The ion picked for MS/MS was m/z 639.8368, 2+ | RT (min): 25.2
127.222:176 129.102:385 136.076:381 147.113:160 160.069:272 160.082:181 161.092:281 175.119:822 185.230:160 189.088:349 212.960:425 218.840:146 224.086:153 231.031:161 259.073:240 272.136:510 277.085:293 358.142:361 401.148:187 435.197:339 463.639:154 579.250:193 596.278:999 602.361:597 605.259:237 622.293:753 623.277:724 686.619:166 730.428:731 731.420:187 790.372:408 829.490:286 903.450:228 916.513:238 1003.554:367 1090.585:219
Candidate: TSSSSVQGTGLVR [secure]
Mods: none
Chemical formula: C51H91N17O21
Theoretical neutral mass: 1277.6575 Da
Mass error: +1.2 ppm
Bonds covered: 7 of 12
Precursor neutral mass: 1277.659 Da
Order taken from the database: T1-S2, G8-V12
Matched peaks: 175.119 y1 | 730.428 y7 | 602.361 y6 | 1003.554 y10 | 189.088 b2 | 829.490 y8 | 161.092 a2 | 916.513 y9 | 1090.585 y11

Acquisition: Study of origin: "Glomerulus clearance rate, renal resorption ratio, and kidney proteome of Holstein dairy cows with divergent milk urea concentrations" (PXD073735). The sample derives from Bos taurus. Sample details: strain: German Holstein; material: kidney cortex and medulla; medium: total mixed ration, 15% crude protein. Proteins were digested with trypsin. The data come from Q Exactive HF.